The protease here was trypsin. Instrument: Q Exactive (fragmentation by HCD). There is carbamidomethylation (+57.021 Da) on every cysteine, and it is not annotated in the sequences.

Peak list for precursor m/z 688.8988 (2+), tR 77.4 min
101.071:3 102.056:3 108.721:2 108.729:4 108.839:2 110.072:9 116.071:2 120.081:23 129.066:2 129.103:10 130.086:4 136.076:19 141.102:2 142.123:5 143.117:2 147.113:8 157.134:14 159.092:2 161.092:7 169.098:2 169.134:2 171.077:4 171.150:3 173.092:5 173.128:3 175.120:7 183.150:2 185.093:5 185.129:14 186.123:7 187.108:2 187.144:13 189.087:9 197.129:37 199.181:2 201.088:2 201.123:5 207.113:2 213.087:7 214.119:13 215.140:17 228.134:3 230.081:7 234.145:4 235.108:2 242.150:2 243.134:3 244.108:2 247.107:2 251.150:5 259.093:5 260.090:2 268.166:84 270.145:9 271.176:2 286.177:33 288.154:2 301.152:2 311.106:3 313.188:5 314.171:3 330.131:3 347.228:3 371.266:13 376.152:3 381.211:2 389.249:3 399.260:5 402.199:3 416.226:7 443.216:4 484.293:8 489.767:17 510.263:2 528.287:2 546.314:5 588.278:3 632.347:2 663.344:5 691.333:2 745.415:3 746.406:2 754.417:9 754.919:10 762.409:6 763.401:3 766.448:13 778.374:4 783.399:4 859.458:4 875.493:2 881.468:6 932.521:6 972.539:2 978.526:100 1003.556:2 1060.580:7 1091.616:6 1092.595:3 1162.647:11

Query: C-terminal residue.
R, that is, arginine.

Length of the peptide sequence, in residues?
Number of residues: 12.

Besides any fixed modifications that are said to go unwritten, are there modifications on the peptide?
No.

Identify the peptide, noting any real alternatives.
1. LTALPDYTLTLR (prob. 99%)

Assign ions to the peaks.
175.120 y1, 389.249 y3, 766.448 y6, 881.468 y7, 978.526 y8, 489.767 y8 2+, 1091.616 y9, 546.314 y9 2+, 1162.647 y10, 632.347 y11 2+, 215.140 b2, 286.177 b3, 399.260 b4, 271.176 y2-NH3, 197.129 b2-H2O, 268.166 b3-H2O, 187.144 a2, 371.266 a4, 157.134 AL-CO internal, 173.092 TA internal, 185.093 PD-CO internal, 185.129 AL internal, 213.087 PD internal, 376.152 PDY internal, 691.333 PDYTLT internal, 136.076 imm. Y

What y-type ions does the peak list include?
y1, y3, y6, y7, y8, y9, y10 and y11.

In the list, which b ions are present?
b2, b3 and b4.

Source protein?
Neuroligin-3 (Nlgn3, Q8BYM5), residues 763 to 774; number of other genes with the same peptide: 1.